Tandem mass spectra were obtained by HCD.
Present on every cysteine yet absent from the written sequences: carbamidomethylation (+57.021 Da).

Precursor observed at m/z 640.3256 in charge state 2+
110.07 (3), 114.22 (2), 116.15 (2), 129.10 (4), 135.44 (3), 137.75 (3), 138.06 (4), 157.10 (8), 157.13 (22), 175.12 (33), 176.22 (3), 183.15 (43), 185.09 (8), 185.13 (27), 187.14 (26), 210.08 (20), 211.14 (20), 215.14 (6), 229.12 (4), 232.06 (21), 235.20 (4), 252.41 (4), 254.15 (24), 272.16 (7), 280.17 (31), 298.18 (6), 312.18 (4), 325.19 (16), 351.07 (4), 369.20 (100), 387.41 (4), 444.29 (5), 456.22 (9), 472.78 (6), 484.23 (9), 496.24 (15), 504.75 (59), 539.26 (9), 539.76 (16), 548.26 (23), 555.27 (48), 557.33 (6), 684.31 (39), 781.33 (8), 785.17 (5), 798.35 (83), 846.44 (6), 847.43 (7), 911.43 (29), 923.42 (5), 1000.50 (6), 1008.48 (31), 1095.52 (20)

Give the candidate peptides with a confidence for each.
LASPLNEADGHR [0.99]

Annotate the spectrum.
imm(H) (110.07); SP-CO internal (157.10); a2 (157.13); y1 (175.12); PL-CO internal (183.15); SP internal (185.09); b2 (185.13); PL internal (211.14); b3-H2O (254.15); b3 (272.16); SPL-H2O internal (280.17); SPL internal (298.18); y2 (312.18); PLN internal (325.19); y3 (369.20); y8++ (456.22); y4 (484.23); y9-NH3++ (496.24); y9++ (504.75); y10-H2O++ (539.26); y10-NH3++ (539.76); y10++ (548.26); y5 (555.27); y6 (684.31); y7 (798.35); y9 (1008.48); y10 (1095.52)

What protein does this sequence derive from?
BBSome complex member BBS2 (BBS2, Q9BXC9), residues 363 to 374.